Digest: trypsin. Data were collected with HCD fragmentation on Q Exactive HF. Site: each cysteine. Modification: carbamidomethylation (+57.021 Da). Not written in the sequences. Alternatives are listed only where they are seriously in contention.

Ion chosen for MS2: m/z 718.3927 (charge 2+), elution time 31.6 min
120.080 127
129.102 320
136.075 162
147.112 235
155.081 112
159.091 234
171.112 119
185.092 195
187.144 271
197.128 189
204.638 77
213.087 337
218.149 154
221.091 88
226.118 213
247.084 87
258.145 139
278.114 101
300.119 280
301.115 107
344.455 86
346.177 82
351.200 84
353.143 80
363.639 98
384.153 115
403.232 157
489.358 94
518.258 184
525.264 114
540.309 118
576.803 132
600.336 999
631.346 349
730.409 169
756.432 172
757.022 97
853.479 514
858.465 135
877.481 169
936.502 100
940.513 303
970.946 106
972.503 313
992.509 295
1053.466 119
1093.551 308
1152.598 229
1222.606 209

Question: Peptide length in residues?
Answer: Residue count: 15.

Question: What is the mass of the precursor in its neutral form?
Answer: First m/z − 1.00728, then × 2: 1434.771 Da.

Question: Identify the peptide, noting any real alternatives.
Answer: LGLPDSPGVPEGVAK
Conf.: high, 99%
Alternative assignments: n/a

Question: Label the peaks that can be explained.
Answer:
y1-H2O	129.102
y1	147.112
b2	171.112
y2	218.149
int(PDS)	300.119
y12++	576.803
y6	600.336
y8	756.432
y9	853.479
y10	940.513
y12	1152.598

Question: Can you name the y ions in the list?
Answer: y1, y2, y6, y8, y9, y10 and y12.

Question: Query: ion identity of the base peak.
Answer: Peak at m/z 600.336, assigned y6: the last 6 residues (PEGVAK), charge 1+.

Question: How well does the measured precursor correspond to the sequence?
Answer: Referenced to the computed m/z of 718.3932, the error is -0.7 ppm.